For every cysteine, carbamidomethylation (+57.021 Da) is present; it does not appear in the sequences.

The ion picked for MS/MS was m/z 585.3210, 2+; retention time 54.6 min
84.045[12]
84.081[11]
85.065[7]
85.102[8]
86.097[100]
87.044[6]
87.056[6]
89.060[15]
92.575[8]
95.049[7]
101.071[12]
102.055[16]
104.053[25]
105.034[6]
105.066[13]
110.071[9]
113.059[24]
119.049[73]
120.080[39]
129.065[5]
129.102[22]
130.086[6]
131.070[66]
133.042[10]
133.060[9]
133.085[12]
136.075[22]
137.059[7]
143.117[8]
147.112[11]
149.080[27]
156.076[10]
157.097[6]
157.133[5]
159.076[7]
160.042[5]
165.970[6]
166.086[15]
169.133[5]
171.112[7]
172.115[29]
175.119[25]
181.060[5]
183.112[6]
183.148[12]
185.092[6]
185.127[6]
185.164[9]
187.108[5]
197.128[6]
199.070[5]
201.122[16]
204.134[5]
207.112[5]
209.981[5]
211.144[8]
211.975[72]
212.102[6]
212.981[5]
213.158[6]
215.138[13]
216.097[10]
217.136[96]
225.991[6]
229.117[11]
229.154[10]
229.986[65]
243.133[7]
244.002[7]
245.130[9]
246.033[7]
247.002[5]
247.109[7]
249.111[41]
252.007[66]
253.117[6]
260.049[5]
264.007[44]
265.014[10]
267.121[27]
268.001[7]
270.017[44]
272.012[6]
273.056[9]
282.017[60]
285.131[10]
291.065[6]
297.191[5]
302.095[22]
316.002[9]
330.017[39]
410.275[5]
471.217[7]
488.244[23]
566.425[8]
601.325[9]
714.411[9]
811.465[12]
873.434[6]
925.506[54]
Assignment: MIGGPILPSER
Probability correct: 0.99
Error: +0.0 ppm | Explained intensity: 24% | Cleavages seen: 6 of 10 | Source protein: Alpha-aminoadipic semialdehyde dehydrogenase (ALDH7A1, P49419) | Residues: 163-173 | Precursor neutral mass: 1168.627 Da
Ions assigned: 84.045 [immonium E-H2O]; 86.097 [immonium L/I]; 102.055 [immonium E]; 104.053 [immonium M]; 175.119 [y1]; 212.102 [internal GGP]; 217.136 [a2]; 245.130 [b2]; 471.217 [y4-NH3]; 488.244 [y4]; 601.325 [y5]; 714.411 [y6]; 811.465 [y7]; 925.506 [y9]

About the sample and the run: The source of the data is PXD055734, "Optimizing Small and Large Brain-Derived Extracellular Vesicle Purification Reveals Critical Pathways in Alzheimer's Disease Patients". The sample was taken from Homo sapiens. Experimental condition: material: brain-derived extracellular vesicles (prefrontal cortex, post-mortem); clinical group: Alzheimer's disease; extract: enriched-small extracellular vesicles; brain dissociation enzyme: collagenase. Digestion enzyme: trypsin. Acquisition: HCD on Q Exactive.